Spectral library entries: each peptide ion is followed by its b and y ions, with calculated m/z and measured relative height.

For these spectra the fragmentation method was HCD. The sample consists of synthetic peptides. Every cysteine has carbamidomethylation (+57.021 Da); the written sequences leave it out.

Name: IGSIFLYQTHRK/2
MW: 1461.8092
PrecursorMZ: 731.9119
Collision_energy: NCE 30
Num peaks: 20
147.113 5 y1
171.113 11 b2
258.145 47 b3
303.214 15 y2
371.229 12 b4
440.273 13 y3
518.297 19 b5
541.320 24 y4
546.801 37 y8++
603.343 15 y9++
646.859 29 y10++
658.859 17 b11++
669.379 51 y5
675.370 43 y11++
832.442 100 y6
945.526 67 y7
1092.595 93 y8
1205.679 4 y9
1292.711 4 y10
1349.732 5 y11

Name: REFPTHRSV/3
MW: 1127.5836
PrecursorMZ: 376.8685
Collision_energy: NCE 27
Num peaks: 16
249.643 16 y4++
265.640 2 b4++
286.151 25 b2
300.167 1 y5++
316.164 2 b5++
348.693 9 y6++
361.219 14 y3
384.693 1 b6++
422.227 2 y7++
433.219 100 b3
462.744 2 b7++
498.278 63 y4
506.260 4 b8++
599.326 31 y5
631.320 8 b5
696.379 7 y6

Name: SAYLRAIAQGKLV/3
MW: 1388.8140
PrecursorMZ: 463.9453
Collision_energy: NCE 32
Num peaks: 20
118.086 12 y1
159.076 100 b2
231.170 42 y2
296.166 18 b5++
322.140 9 b3
331.685 6 b6++
359.265 15 y3
416.287 33 y4
478.306 6 y9++
534.848 33 y10++
544.345 24 y5
591.325 18 b5
615.382 24 y6
616.380 73 y11++
636.875 6 b12++
651.898 9 y12++
662.362 39 b6
775.446 15 b7
846.483 12 b8
1031.563 3 b10